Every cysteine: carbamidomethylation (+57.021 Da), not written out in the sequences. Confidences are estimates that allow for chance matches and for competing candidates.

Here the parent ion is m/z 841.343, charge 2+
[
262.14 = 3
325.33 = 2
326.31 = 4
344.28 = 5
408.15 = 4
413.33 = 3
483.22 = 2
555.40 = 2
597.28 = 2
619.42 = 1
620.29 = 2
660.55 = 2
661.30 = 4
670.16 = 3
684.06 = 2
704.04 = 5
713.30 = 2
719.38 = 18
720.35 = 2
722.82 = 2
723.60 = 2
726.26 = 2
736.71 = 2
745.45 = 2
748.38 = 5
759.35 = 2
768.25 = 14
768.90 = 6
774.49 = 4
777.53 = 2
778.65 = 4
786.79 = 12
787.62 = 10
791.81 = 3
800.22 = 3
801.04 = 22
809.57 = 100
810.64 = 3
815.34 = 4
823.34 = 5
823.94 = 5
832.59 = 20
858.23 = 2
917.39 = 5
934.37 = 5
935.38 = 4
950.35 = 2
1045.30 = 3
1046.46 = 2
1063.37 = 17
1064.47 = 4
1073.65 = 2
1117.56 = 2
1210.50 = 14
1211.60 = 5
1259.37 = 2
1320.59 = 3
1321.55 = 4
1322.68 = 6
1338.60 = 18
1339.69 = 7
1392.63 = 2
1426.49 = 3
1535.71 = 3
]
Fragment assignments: 413.33 is y3, 774.49 is y6, 934.37 is y7, 1063.37 is y8, 1210.50 is y9, 1338.60 is y10, 719.38 is y11^2, 344.28 is b3, 619.42 is b5, 748.38 is b6, 1535.71 is b12, 483.22 is y4-NH3, 917.39 is y7-NH3, 1320.59 is y10-H2O, 1321.55 is y10-NH3, 326.31 is b3-H2O, 768.25 is b12^2 or y12^2, 832.59 is p-H2O^2, 935.38 is y7 isotope, 1064.47 is y8 isotope, 1211.60 is y9 isotope, 1339.69 is y10 isotope
Peptide: M[Oxidation]PVQFECNCSHEK
Est. probability: 99%
PTMs: oxidation on M1
Elemental formula: C68H104N20O24S3
Calculated monoisotopic mass: 1680.6694 Da
Bond coverage: 8 of 12
Protein: 33 kDa chaperonin (hslO, A6QEG4)
Observed mass: 1680.671 Da
Residues the ladder does not order: M1-P2, N8-S10, H11-E12

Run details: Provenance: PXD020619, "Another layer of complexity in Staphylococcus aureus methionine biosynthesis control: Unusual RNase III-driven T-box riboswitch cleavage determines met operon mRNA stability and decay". The sample material stems from Staphylococcus aureus subsp. aureus str. Newman. Sample details: strain: Newman; material: cells; medium: chemically defined medium without methionine; treatment: methionine addition after methionine deprivation; dose: 10 mM methionine; time: 60 min after methionine addition; method: Orbitrap Elite, label-free. Proteins were subjected to digestion with trypsin. MS/MS fragmentation: CID. Fragment tolerance: 0.5 m/z.